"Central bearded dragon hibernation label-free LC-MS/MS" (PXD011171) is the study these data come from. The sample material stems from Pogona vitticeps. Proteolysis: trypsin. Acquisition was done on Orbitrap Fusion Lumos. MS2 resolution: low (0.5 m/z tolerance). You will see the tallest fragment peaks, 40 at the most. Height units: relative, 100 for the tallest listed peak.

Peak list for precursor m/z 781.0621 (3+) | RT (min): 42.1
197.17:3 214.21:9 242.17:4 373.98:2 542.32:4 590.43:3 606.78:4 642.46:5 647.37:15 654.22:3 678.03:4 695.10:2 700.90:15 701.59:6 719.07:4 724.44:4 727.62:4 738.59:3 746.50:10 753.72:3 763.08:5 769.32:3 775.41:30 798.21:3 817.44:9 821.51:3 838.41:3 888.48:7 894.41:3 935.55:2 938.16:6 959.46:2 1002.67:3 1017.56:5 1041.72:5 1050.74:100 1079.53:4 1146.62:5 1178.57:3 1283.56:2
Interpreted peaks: {"214.21": "a2", "242.17": "b2", "590.43": "y5", "647.37": "y6", "700.90": "y19+++", "727.62": "b12++", "746.50": "y7", "763.08": "b13++", "775.41": "p-H2O+++", "817.44": "y8", "838.41": "b7", "888.48": "y9", "894.41": "y16++", "938.16": "y17++", "1017.56": "y10", "1041.72": "y19-H2O++", "1050.74": "y19++", "1079.53": "b9-NH3", "1146.62": "y11", "1178.57": "b10-NH3"}
Peptide candidates:
1. QLPQSQREEVEEAAVGESAKR (99%)
Mass error: -1.1 ppm; Explained intensity: 79%; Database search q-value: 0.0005; Protein: Sarcalumenin isoform X1 (SRL, A0ABM5F115); Position in protein: 508-528; Taxon: Pogona vitticeps; Measured neutral mass: 2340.164 Da; Stretches of unproven order: Q1-L2, P3-Q4, Q6-R7, E8-V10, E17-R21